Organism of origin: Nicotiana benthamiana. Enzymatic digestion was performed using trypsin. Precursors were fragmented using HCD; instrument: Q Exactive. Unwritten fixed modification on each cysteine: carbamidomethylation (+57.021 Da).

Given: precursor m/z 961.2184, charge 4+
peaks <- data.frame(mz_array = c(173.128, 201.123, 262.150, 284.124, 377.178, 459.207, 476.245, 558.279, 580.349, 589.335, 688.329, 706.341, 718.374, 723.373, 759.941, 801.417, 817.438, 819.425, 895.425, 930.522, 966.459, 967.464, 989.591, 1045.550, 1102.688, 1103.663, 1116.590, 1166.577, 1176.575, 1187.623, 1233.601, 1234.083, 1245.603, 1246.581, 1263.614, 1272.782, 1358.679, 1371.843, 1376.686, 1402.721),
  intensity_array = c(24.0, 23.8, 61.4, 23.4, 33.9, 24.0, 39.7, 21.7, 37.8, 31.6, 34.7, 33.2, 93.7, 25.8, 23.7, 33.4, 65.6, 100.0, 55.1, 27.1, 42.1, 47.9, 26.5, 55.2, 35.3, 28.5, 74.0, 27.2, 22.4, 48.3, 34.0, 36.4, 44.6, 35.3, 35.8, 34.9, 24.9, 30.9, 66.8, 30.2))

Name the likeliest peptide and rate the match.
* SLEEVPKTEYSIPDASSIQAFM(ox)SQAADLVELVDSR - 0.99

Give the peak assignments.
173.128 is a2 | 201.123 is b2 | 262.150 is y2 | 284.124 is PDA internal | 377.178 is y3 | 459.207 is b4 | 476.245 is y4 | 558.279 is b5 | 589.335 is y5 | 706.341 is PKTEYS internal | 718.374 is y6 | 817.438 is y7 | 930.522 is y8 | 1045.550 is y9 | 1116.590 is y10 | 1176.575 is b10 | 1187.623 is y11 | 1233.601 is y23²⁺ | 1245.603 is b11-H2O | 1246.581 is b11-NH3 | 1263.614 is b11 | 1358.679 is b12-H2O | 1376.686 is b12 | 1402.721 is y13

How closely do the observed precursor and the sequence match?
Calc. m/z 961.2227, error -4.4 ppm.

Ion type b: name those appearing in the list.
b2, b4, b5, b10, b11 and b12.